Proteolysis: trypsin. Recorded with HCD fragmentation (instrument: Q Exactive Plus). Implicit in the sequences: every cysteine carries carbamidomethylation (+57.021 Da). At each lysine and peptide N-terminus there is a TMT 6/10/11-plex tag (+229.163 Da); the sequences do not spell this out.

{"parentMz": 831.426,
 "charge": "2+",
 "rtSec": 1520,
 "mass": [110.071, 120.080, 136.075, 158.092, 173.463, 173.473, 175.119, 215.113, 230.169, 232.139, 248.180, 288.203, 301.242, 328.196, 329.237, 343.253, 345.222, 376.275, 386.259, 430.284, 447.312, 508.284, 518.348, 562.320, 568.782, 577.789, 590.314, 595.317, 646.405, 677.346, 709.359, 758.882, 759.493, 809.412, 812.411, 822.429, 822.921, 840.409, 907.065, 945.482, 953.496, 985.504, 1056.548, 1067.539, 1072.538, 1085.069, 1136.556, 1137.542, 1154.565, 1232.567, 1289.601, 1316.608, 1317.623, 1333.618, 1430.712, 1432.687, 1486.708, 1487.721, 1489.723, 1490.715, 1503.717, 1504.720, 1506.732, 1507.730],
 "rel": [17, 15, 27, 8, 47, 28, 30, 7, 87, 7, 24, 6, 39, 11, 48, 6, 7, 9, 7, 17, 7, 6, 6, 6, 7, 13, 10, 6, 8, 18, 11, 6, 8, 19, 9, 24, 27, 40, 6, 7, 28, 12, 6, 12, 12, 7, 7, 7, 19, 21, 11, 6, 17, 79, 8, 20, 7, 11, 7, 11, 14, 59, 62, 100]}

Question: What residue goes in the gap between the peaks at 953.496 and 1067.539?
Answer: Taking the difference yields 114.043, in agreement with asparagine (N), residue mass 114.043.

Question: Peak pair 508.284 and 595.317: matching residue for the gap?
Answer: Difference 87.033, in line with serine (S) (residue mass 87.032).

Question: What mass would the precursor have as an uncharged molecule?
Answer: Evaluating 2 × (m/z − 1.00728) gives 1660.837 Da.

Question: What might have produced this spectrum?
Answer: VTCSYLNSYLGR
How sure: almost certain, 99%
Next best: nothing close

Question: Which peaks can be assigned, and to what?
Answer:
  136.075 imm Y
  158.092 y1-NH3
  175.119 y1
  215.113 y2-NH3
  230.169 whole tag
  232.139 y2
  301.242 a1
  328.196 y3-NH3
  329.237 b1
  345.222 y3
  430.284 b2
  508.284 y4
  562.320 a3
  590.314 b3
  595.317 y5
  677.346 b4
  709.359 y6
  812.411 a5
  840.409 b5
  953.496 b6
  985.504 y8
  1067.539 b7
  1072.538 y9
  1136.556 b8-H2O
  1137.542 b8-NH3
  1154.565 b8
  1232.567 y10
  1317.623 b9
  1333.618 y11
  1430.712 b10
  1487.721 b11